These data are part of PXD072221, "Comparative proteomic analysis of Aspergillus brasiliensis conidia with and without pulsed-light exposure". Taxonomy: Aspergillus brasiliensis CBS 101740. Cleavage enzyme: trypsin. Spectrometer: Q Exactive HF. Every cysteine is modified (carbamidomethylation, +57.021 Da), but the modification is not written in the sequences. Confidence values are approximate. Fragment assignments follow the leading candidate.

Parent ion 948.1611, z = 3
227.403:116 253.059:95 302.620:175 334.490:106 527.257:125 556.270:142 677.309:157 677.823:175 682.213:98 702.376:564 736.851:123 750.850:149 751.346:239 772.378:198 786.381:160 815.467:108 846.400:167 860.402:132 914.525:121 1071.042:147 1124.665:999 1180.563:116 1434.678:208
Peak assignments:
y10	1124.67
y6	702.38
b13	1434.68
b14²⁺	786.38
b19²⁺	1071.04
int(PSENK)	556.27
y8	914.53
y7	815.47
Possible sequences: {"AFPNHFKGDSVYAHFPLVIPSENKK": "fairly high"}
PTMs: none | Mass error: +0.4 ppm | Bonds covered: 6 of 24 | Taxon: Aspergillus brasiliensis